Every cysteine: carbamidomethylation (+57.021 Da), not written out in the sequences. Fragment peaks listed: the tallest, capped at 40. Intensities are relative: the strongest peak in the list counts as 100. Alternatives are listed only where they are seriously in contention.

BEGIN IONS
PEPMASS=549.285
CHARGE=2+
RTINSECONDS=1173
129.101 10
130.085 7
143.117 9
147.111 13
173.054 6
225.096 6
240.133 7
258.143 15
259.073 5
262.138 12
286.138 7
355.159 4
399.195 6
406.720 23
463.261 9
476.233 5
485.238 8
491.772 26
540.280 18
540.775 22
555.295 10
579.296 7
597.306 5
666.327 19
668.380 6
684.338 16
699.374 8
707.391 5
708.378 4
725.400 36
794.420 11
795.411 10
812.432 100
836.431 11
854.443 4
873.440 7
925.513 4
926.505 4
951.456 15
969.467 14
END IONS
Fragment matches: y1 +K = 147.11, y2 +D = 262.14, y3 +H = 399.20, y4 +R = 555.30, y5 +I = 668.38, y6 +G = 725.40, y7 +S = 812.43, y7^2 = 406.72, y8 +I = 925.51, y8^2 = 463.26, y9^2 +G = 491.77, b2 +N[+0.9840]G = 173.05, b3 +I = 286.14, b7 = 699.37, b8 +H = 836.43, b9 +D = 951.46, b9^2 = 476.23, y1-18 = 129.10, y1-17 = 130.09, y6-18 = 707.39, y6-17 = 708.38, y7-18 = 794.42, y7-17 = 795.41, b4-18 = 355.16, a3 = 258.14, p-18^2 = 540.28, p-17^2 = 540.78
Assignment: N[+0.9840]GISGIRHDK
Reliability: 99%
PTMs: deamidation on N1 | Chemical formula: C45H76N16O16 | Theoretical neutral mass: 1096.5625 Da | Bonds covered: 9 of 9 | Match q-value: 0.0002 | Source protein: 3-oxoacyl-[acyl-carrier-protein] synthase 1 (Fjoh_3810, A5FDA4) | Position in protein: 29-38 | Order not fixed by the main ion series: none

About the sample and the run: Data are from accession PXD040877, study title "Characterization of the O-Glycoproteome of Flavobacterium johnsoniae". Sample species: Flavobacterium johnsoniae UW101. Digestion: trypsin. Note that the instrument was Orbitrap Fusion Lumos.